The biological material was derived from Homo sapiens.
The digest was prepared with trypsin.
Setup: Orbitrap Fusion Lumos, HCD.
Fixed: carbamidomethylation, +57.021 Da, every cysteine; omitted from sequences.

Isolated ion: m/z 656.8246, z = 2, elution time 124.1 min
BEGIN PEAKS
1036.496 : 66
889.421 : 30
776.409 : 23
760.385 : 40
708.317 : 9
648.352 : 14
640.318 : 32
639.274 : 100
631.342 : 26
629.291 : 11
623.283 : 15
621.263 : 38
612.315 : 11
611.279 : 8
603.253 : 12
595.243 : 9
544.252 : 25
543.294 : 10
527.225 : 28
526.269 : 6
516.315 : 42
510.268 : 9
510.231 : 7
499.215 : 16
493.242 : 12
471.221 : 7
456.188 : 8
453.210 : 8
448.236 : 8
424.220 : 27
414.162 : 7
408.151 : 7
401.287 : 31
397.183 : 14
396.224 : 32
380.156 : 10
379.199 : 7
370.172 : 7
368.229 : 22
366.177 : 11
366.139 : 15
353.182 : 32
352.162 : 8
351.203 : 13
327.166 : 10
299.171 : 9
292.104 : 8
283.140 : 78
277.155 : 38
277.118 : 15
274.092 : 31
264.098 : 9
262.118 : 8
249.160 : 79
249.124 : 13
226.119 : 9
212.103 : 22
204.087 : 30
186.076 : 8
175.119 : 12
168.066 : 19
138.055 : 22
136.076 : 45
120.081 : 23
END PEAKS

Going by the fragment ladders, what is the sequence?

The 2+ precursor at m/z 656.8246 corresponds to a neutral mass of 1311.635 Da.

y ions in order from the C-terminus, measured from water plus a proton (19.018):
y1 175.119: +156.101 = R
y3 401.287: +226.168 = perhaps L/I + L/I
y4 516.315: +115.028 = perhaps D
y5 631.342: +115.027 = D
y6 760.385: +129.043 = E
y7 889.421: +129.036 = E
y8 1036.496: +147.075 = F
MH+ exceeds the last y ion by 276.15, corresponding to tentatively L/I + Y, order unknown

Start at 1.007 (a proton) and follow the b series from the N-terminus:
b2 277.155: +276.148 = tentatively L/I + Y, order unknown
b3 424.220: +147.065 = F

Reading, N- to C-terminus: [276.148 Da]FEED[115.028 Da][226.168 Da]R (unresolved stretches are given as masses).

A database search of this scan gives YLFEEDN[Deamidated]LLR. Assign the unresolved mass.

YL weighs 276.147, for the gap of 276.148.
N[Deamidated] weighs 115.027, for the gap of 115.028.
LL weighs 226.168, for the gap of 226.168.
The whole peptide comes to 1311.635 Da, against 1311.635 measured.

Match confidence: 0.99
What each peak is: {"120.08": "F immonium", "136.08": "Y immonium", "175.12": "y1", "249.16": "a2", "277.16": "b2", "396.22": "a3", "401.29": "y3", "424.22": "b3", "516.32": "y4", "631.34": "y5", "760.39": "y6", "889.42": "y7", "1036.50": "y8"}